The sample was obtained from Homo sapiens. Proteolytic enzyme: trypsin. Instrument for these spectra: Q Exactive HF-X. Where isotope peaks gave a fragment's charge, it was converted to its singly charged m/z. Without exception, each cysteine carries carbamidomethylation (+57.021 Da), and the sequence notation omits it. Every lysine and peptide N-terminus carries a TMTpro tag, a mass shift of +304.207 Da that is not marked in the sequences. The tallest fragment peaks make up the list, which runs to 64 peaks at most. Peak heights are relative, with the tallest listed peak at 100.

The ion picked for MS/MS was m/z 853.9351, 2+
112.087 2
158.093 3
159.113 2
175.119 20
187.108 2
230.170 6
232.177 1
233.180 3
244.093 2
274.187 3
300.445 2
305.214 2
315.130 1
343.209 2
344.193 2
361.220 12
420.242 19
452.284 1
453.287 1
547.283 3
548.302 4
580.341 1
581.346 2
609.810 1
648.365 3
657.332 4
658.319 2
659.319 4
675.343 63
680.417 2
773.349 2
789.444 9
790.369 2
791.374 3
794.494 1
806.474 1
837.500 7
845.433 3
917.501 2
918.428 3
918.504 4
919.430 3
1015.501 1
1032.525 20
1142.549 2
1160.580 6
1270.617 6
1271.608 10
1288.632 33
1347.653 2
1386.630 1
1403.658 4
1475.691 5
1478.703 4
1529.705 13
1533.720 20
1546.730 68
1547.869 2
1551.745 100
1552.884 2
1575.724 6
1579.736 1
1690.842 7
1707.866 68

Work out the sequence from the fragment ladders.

Converting the precursor at m/z 853.9351 (2+) to neutral mass gives 1705.856 Da.

Series: y; read from: C-terminus; start: water plus a proton (19.018):
y1 175.119: +156.101 = R
y2 274.187: +99.068 = V
y3 361.220: +87.033 = S
y(n) 547.283: +186.063 = a gap (could be W, or A + D, or E + G, in either order)
y(n) 675.343: +128.060 = Q
y(n) 790.369: +115.026 = D
y(n) 918.428: +128.059 = Q
MH+ exceeds the last y ion by 788.43, corresponding to an unresolved gap

The b series is read from the N-terminus and starts from a proton (1.007):
b1 420.242: +419.235 = D with the terminal +304.21
b2 548.302: +128.060 = Q
b4 789.444: +241.142 = a gap (could be L/I + Q, in either order)
b5 917.501: +128.057 = Q
b6 1032.525: +115.024 = D
b7 1160.580: +128.055 = Q

These singly charged ions give only part of the sequence: DQ<gap 241.142>QDQ<gap 186.063>SVR.

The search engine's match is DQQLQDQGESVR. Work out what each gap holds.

QL weighs 241.143, for the gap of 241.142.
GE weighs 186.064, for the gap of 186.063.
The whole peptide comes to 1705.856 Da, against 1705.856 measured.

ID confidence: almost certain
Assigned peaks:
m/z 112.087: imm. R-NH3
m/z 158.093: y1-NH3
m/z 175.119: y1
m/z 274.187: y2
m/z 305.214: cleaved tag
m/z 315.130: internal-QGE
m/z 343.209: y3-H2O
m/z 344.193: y3-NH3
m/z 361.220: y3
m/z 420.242: b1
m/z 547.283: y5
m/z 548.302: b2
m/z 648.365: a3
m/z 657.332: y6-H2O
m/z 658.319: y6-NH3
m/z 675.343: y6
m/z 773.349: y7-NH3
m/z 789.444: b4
m/z 790.369: y7
m/z 917.501: b5
m/z 918.428: y8
m/z 1015.501: b6-NH3
m/z 1032.525: b6
m/z 1142.549: y10-NH3
m/z 1160.580: b7